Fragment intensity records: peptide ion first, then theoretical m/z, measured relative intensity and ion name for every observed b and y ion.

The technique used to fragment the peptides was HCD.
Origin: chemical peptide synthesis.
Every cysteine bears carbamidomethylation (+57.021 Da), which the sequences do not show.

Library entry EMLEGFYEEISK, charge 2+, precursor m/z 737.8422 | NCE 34
147.113 47 y1
234.145 45 y2
261.090 91 b2
347.229 39 y3
374.174 18 b3
476.271 32 y4
605.314 24 y5
768.377 49 y6
915.446 22 y7
972.467 100 y8
1101.510 59 y9
1214.594 30 y10

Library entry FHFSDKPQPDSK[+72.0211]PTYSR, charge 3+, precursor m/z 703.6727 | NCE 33
175.119 20 y1
262.151 4 y2
285.135 100 b2
312.161 5 y5²⁺
425.214 4 y3
432.203 21 b3
526.262 4 y4
561.775 11 y9²⁺
623.315 59 y5
634.262 8 b5
674.331 6 y11²⁺
738.378 7 y12²⁺
762.357 3 b6
823.431 6 y6
839.408 8 y14²⁺
910.463 36 y7
912.942 49 y15²⁺
987.468 6 b8
1025.490 12 y8
1122.543 77 y9
1347.654 52 y11

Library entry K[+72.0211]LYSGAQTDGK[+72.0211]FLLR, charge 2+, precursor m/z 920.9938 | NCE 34
175.119 69 y1
288.203 15 y2
314.207 64 b2
401.287 8 y3
477.271 37 b3
548.355 13 y4
564.303 6 b4
805.493 98 y6
920.520 73 y7
1021.568 51 y8
1149.626 38 y9
1220.663 30 y10
1277.685 58 y11
1364.717 100 y12
1527.780 93 y13
1640.864 9 y14

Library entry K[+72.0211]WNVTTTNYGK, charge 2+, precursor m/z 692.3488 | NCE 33
147.113 48 y1
204.134 19 y2
367.198 42 y3
387.203 60 b2
481.241 34 y4
501.246 46 b3
582.288 31 y5
600.314 21 b4
683.336 45 y6
784.384 62 y7
883.452 48 y8
997.495 100 y9
1183.574 26 y10

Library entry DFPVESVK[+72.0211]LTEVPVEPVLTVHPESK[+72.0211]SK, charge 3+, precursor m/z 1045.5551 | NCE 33
147.113 11 y1
263.103 13 b2
360.155 22 b3
434.261 4 y3
459.224 10 b4
521.293 12 y4
588.266 16 b5
599.327 7 y10²⁺
650.336 9 y5
675.298 6 b6
697.388 40 y12²⁺
747.388 91 y6
761.909 13 y13²⁺
859.970 79 y15²⁺
884.447 41 y7
909.504 15 y16²⁺
974.483 17 b8
983.516 15 y8
1024.549 6 y18²⁺
1084.563 38 y9
1087.567 7 b9
1197.647 20 y10
1393.769 100 y12
1522.811 14 y13
1621.880 8 y14
1718.932 83 y15
1818.001 5 y16

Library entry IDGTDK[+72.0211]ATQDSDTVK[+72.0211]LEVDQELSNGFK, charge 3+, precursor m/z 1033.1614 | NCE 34
147.113 62 y1
465.246 44 y4
552.278 55 y5
665.362 40 y6
1037.490 100 y9
1136.558 51 y10
1265.601 97 y11
1578.801 40 y13

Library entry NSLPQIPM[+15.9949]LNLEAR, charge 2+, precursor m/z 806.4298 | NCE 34
175.119 28 y1
202.082 22 b2
246.156 9 y2
315.166 25 b3
375.199 5 y3
480.253 9 y8²⁺
540.278 4 b5
602.326 4 y5
649.350 10 y11²⁺
715.410 4 y6
862.445 4 y7
959.498 100 y8
1072.582 16 y9
1200.641 7 y10
1297.693 44 y11

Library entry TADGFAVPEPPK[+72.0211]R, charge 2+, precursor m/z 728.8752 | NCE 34
173.092 5 b2
175.119 6 y1
288.119 4 b3
345.140 2 b4
375.235 1 y2
398.222 1 y6²⁺
447.756 1 y7²⁺
472.288 2 y3
492.209 2 b5
563.246 5 b6
569.341 50 y4
662.314 1 b7
698.383 1 y5
795.436 100 y6
894.504 15 y7
965.541 19 y8
1112.610 3 y9
1169.631 4 y10
1284.658 3 y11

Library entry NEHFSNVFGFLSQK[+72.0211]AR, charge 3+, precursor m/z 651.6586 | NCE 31
175.119 32 y1
244.093 2 b2
246.156 16 y2
287.669 1 y4²⁺
331.185 4 y5²⁺
365.151 4 b6²⁺
381.152 13 b3
387.727 4 y6²⁺
414.685 1 b7²⁺
446.272 25 y3
461.261 2 y7²⁺
516.730 2 b9²⁺
528.220 8 b4
563.306 1 y9²⁺
574.331 27 y4
590.265 4 b10²⁺
615.252 3 b5
661.363 100 y5
729.295 28 b6
774.447 43 y6
828.363 49 b7
855.442 1 y14²⁺
921.515 18 y7
975.432 11 b8
978.537 41 y8
1032.453 27 b9
1125.605 6 y9
1179.522 9 b10
1292.606 1 b11
1379.638 2 b12
1507.696 1 b13

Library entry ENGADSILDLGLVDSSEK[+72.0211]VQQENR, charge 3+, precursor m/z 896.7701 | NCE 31
175.119 76 y1
244.093 14 b2
289.162 44 y2
301.114 8 b3
372.151 12 b4
418.204 62 y3
487.257 11 y7²⁺
546.263 50 y4
674.322 100 y5
687.294 13 b7
773.390 47 y6
800.378 30 b8
915.405 36 b9
973.506 40 y7
1085.511 25 b11
1102.549 39 y8
1136.053 6 b21²⁺
1276.613 6 y10
1297.663 6 b13
1391.640 32 y11
1412.690 3 b14
1490.708 14 y12
1586.754 3 b16
1660.814 11 y14

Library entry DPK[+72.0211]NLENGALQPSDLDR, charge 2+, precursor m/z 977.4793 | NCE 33
175.119 72 y1
403.230 33 y3
413.203 47 b3
527.246 31 b4
640.330 17 b5
702.342 100 y6
943.484 15 y8
1071.543 31 y10
1185.586 22 y11
1314.628 35 y12

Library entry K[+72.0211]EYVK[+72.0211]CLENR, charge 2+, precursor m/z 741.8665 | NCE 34
175.119 74 y1
289.162 40 y2
330.166 100 b2
418.204 31 y3
493.229 92 b3
531.289 24 y4
592.298 10 b4